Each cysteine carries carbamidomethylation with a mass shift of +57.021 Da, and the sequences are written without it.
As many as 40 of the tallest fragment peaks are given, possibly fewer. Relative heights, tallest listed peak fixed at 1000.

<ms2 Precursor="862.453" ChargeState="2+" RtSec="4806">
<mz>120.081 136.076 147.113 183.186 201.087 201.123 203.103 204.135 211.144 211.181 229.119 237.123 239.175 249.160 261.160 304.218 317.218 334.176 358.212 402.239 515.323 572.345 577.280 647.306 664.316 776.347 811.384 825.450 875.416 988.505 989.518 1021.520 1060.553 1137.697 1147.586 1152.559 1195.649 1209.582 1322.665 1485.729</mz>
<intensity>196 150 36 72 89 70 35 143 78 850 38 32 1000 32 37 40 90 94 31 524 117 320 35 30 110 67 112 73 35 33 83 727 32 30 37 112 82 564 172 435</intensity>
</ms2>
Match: [Delta:H(2)C(2)]-IVYLGMPLFSSDEVK
Estimated probability: 85%
Also possible: something else (confidence 15%)
PTMs: an acetaldehyde adduct on the N-terminus
Explained intensity: 85%
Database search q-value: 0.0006
Precursor neutral mass: 1722.891 Da
Residues the ladder does not order: I1-V2, P7-L8, S11-V14
Fragment matches: 120.081 imm(F) | 136.076 imm(Y) | 147.113 y1 | 201.123 internal EV-CO | 211.144 internal PL | 211.181 a2 | 229.119 internal EV | 239.175 b2 | 261.160 internal LF | 334.176 internal YLG | 358.212 internal PLF | 402.239 b3 | 515.323 b4 | 572.345 b5 | 577.280 y5 | 647.306 internal PLFSSD | 664.316 y6 | 811.384 y7 | 1021.520 y9 | 1152.559 y10 | 1209.582 y11 | 1322.665 y12 | 1485.729 y13

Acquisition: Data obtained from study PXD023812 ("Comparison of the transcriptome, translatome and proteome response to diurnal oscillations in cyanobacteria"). The sample comes from Synechocystis sp. PCC 6803 substr. GT-I. Sample conditions: strain: PCC 6803 substrain GT-I; material: cells; medium: BG-11; setting: turbidostat photobioreactor, artificial day-night light regime, 7% CO2. The digesting enzyme was trypsin. Mass spectrometer: Q Exactive HF. Fragmentation method: HCD.